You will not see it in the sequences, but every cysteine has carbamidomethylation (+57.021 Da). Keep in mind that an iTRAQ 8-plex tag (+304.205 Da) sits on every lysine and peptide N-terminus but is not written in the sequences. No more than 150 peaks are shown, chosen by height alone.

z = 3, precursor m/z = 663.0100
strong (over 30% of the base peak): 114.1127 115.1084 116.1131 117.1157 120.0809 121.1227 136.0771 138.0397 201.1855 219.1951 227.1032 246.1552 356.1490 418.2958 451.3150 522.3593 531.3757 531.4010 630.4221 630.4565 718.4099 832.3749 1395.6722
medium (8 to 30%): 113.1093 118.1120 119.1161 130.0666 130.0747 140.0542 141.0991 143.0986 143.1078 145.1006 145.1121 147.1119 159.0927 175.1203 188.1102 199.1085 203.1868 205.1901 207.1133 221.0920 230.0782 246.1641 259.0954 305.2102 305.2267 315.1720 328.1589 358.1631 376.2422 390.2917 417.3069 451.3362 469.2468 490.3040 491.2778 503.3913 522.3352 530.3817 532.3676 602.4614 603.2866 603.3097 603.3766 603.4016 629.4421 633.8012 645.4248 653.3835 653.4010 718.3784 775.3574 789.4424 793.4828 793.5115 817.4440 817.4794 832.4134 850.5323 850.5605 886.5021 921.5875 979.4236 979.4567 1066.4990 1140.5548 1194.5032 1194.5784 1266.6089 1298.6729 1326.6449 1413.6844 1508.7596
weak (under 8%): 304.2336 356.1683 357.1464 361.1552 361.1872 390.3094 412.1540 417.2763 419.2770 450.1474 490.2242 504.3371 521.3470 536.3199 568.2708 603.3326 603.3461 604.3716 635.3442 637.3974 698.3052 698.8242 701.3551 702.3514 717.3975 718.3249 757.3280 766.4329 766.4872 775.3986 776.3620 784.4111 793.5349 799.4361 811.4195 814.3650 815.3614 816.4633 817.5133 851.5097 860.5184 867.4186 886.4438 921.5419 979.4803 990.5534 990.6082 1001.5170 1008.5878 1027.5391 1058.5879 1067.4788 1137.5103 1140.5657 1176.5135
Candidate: ILVYGASFGGDLEDAR - 0.99
PTMs: only the fixed ones
Chemical formula: C82[13C]7H139N22[15N]O28
Monoisotopic mass: 1986.0365 Da
Precursor mass error: -14.2 ppm
Explained intensity: 38%
Bonds covered: 15 of 15
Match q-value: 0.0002
Measured neutral mass: 1986.008 Da
Matched peaks:
418.30,b1
531.38,b2
136.08,immonium Y
832.37,y8
246.16,y2
630.46,b3
114.11,reporter ion
116.11,reporter ion
115.11,reporter ion
117.12,reporter ion
121.12,reporter ion
603.31,y5
113.11,reporter ion
305.21,tag ion
175.12,y1
118.11,reporter ion
119.12,reporter ion
775.36,y7
850.53,b5
793.51,b4
1066.50,y10
503.39,a2
979.46,y9
602.46,a3
230.08,int GGD
358.16,int DLE
921.59,b6
990.61,b7-H2O
361.19,y3
1137.51,y11
1008.59,b7
490.22,y4
815.36,y8-NH3
718.32,y6
814.37,y8-H2O
1176.51,y12-H2O
776.36,y7 13C

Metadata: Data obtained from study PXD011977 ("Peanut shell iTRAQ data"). Source species: Arachis hypogaea. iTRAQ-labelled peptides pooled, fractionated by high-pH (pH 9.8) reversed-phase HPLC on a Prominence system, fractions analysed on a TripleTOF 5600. Sample details: run type: fraction series; material: shell; extract: high-pH reversed-phase peptide fraction; itraq channels: mixed treatment conditions. The peptides result from digestion with trypsin. Tandem mass spectra were obtained on TripleTOF 5600.